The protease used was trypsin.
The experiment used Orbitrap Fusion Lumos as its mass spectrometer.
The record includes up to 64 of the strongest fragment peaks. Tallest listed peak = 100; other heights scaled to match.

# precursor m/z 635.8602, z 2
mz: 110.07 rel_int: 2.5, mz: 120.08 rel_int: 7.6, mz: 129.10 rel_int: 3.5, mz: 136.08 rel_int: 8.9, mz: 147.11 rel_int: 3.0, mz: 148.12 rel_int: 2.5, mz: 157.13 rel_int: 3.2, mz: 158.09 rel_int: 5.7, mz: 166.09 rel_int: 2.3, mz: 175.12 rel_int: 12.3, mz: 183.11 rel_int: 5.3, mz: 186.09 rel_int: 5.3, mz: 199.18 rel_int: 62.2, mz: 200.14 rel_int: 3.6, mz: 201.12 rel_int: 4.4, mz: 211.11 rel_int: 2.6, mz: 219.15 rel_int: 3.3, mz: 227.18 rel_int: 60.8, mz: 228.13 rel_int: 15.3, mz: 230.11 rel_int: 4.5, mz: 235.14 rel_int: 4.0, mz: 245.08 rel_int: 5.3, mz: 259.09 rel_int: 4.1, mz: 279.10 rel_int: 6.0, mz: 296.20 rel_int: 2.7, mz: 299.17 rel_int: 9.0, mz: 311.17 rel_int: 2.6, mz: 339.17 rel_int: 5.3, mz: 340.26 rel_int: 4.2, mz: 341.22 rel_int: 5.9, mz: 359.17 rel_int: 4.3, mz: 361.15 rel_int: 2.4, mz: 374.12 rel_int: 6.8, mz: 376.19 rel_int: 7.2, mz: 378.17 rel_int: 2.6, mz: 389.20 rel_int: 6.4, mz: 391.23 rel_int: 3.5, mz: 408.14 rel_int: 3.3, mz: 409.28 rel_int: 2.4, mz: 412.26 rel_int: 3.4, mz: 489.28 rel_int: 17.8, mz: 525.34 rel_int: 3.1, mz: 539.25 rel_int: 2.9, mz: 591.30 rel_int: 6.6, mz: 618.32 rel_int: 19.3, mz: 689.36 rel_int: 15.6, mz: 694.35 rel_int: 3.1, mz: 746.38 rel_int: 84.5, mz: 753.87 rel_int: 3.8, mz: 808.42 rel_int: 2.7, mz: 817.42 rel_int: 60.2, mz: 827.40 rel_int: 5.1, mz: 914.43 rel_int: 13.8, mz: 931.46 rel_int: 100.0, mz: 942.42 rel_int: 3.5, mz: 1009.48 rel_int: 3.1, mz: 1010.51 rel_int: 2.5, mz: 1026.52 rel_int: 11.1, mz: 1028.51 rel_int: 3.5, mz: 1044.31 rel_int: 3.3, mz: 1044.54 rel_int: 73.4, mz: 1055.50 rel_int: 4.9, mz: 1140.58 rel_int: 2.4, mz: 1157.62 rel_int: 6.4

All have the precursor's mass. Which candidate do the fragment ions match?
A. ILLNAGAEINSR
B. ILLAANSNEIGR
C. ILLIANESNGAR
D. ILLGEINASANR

A. Matched b and y ions stand at 13 for A, 6 for B, 6 for C and 6 for D.

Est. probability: 99%
Peak annotations:
m/z 158.09: y1-NH3
m/z 175.12: y1
m/z 186.09: internal NA
m/z 199.18: a2
m/z 200.14: internal LN-CO
m/z 227.18: b2
m/z 228.13: internal LN
m/z 299.17: internal LNA
m/z 340.26: b3
m/z 341.22: internal LLN
m/z 359.17: y3-NH3
m/z 376.19: y3
m/z 412.26: internal LLNA
m/z 489.28: y4
m/z 525.34: b5
m/z 618.32: y5
m/z 689.36: y6
m/z 746.38: y7
m/z 817.42: y8
m/z 914.43: y9-NH3
m/z 931.46: y9
m/z 1044.54: y10
m/z 1157.62: y11